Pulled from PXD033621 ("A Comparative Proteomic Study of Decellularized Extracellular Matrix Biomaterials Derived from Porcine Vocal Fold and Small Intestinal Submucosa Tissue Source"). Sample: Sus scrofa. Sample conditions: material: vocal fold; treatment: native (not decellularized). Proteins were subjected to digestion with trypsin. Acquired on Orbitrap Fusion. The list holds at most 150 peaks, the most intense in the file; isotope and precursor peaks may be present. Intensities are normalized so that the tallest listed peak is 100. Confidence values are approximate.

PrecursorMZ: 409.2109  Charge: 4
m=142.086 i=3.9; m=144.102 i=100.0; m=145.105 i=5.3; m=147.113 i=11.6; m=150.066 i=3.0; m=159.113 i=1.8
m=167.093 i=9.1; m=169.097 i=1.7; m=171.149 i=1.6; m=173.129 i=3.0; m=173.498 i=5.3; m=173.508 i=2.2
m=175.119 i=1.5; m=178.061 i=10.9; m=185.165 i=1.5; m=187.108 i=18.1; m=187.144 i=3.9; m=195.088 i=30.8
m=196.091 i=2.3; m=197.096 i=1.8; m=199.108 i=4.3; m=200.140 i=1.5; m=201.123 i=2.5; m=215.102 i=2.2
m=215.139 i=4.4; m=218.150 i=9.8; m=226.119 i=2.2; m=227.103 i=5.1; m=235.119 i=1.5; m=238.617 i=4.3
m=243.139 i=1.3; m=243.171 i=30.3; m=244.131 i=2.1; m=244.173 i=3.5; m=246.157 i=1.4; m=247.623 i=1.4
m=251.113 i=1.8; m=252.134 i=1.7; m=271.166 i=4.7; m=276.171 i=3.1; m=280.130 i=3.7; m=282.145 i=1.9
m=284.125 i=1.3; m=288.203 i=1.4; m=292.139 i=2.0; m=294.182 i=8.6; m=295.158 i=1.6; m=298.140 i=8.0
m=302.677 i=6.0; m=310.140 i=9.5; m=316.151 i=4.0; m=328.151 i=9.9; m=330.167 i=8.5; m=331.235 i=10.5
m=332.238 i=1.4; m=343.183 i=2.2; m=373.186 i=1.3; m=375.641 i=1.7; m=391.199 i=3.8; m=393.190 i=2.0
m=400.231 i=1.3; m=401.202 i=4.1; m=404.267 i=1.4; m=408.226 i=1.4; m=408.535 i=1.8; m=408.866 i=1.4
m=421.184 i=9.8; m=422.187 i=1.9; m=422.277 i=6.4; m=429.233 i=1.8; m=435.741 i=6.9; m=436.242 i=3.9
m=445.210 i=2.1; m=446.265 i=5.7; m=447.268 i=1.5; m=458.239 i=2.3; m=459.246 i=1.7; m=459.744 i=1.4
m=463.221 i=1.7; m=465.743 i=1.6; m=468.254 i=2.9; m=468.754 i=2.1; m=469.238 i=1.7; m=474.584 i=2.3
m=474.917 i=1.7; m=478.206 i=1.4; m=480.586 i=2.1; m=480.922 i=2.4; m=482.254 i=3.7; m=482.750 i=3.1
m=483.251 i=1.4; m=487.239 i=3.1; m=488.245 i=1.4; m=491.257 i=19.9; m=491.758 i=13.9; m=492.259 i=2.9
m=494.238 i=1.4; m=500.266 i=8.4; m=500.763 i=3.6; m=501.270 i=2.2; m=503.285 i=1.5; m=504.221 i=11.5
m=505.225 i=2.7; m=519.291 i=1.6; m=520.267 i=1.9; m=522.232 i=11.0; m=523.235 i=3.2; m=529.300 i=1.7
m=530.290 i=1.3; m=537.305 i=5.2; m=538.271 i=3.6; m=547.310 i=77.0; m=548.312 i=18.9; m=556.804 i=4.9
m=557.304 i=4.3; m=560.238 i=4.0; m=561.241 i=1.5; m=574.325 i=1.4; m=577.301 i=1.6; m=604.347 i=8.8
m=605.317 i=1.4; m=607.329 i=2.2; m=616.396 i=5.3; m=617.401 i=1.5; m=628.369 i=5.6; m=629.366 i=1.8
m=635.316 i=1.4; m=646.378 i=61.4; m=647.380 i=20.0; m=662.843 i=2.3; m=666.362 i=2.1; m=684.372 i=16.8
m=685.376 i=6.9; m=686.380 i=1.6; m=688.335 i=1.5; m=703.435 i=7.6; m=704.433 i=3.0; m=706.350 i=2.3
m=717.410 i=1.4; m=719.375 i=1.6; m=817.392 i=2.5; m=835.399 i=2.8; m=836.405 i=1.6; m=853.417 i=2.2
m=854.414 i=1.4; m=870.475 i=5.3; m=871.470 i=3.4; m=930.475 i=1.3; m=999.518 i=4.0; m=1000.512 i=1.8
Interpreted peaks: 147.11 y1 +K, 294.18 y2 +F, 422.28 y3 +K, 537.31 y4 +D, 684.37 y5 +F, 870.48 y6 +K(cm), 435.74 y6^2, 999.52 y7 +E, 500.27 y7^2, 556.80 y8^2 +L, 607.33 y9^2 +T, 480.59 y11^3 +PE, 195.09 b2 +GH, 292.14 b3 +P, 421.18 b4 +E, 522.23 b5 +T, 635.32 b6 +L, 276.17 y2-H2O, 404.27 y3-H2O, 519.29 y4-H2O, 666.36 y5-H2O, 491.26 y7-H2O^2, 662.84 y10-H2O^2, 504.22 b5-H2O, 167.09 a2, 393.19 a4, 494.24 a5, 310.14 int PET-H2O, 328.15 int PET, 391.20 int FDK, 429.23 int LEK(cm), 445.21 int EK(cm)F-H2O, 463.22 int EK(cm)F, 538.27 int FDKF, 577.30 int K(cm)FDK, 196.09 b2 M+1, 422.19 b4 M+1, 436.24 y6^2 M+1, 480.92 y11^3 M+1, 491.76 y7-H2O^2 M+1, 492.26 y7-H2O^2 M+2, 500.76 y7^2 M+1, 505.23 b5-H2O M+1, 523.24 b5 M+1, 557.30 y8^2 M+1, 685.38 y5 M+1, 686.38 y5 M+2, 871.47 y6 M+1, 1000.51 y7 M+1
First choice: GHPETLEK(cm)FDKFK (moderate)
Precursor neutral mass: 1632.814 Da